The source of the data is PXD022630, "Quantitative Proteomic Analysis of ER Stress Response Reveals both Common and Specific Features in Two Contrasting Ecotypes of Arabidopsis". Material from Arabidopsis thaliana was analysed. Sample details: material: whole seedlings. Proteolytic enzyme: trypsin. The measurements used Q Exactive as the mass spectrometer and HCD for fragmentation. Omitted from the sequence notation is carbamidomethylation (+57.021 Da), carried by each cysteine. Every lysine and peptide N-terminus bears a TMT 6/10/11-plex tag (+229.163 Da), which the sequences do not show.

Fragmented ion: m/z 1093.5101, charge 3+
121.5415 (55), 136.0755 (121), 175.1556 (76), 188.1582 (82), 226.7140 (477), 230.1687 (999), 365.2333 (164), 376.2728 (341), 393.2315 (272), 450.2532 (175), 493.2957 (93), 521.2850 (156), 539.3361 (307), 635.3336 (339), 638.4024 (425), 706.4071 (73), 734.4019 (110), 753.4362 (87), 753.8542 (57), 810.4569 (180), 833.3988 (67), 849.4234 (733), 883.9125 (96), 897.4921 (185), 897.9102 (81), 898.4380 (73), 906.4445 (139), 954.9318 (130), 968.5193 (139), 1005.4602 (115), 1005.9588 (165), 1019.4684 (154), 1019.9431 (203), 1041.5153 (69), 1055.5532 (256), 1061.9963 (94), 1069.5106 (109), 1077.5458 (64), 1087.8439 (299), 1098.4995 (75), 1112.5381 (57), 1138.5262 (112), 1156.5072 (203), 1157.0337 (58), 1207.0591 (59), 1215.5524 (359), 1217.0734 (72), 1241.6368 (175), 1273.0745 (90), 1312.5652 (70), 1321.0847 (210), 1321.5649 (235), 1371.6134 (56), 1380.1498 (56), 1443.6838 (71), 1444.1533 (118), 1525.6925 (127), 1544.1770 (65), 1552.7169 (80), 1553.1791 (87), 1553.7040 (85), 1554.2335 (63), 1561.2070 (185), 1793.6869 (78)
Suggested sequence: YGANVDGYSPIYNENEWSASGDVYK + a sodium ion in place of a proton (+21.982 Da) (site open)
Confidence in the match: good, 90%
Taxon: Arabidopsis thaliana
Ion assignments:
mz,ion
376.2728,y1
539.3361,y2
638.4024,y3
753.4362,y4
810.4569,y5
897.4921,y6
968.5193,y7
1055.5532,y8
1241.6368,y9
1061.9963,y16^2
1215.5524,y19^2
1273.0745,y20^2
1443.6838,y24^2
393.2315,b1
450.2532,b2
521.2850,b3
635.3336,b4
734.4019,b5
849.4234,b6
906.4445,b7
1069.5106,b8
1207.0591,y19-NH3^2
1138.5262,b9-H2O
365.2333,a1
493.2957,a3
706.4071,a5
1041.5153,a8
1087.8439,precursor-NH3^3
136.0755,imm. Y
230.1687,cleaved tag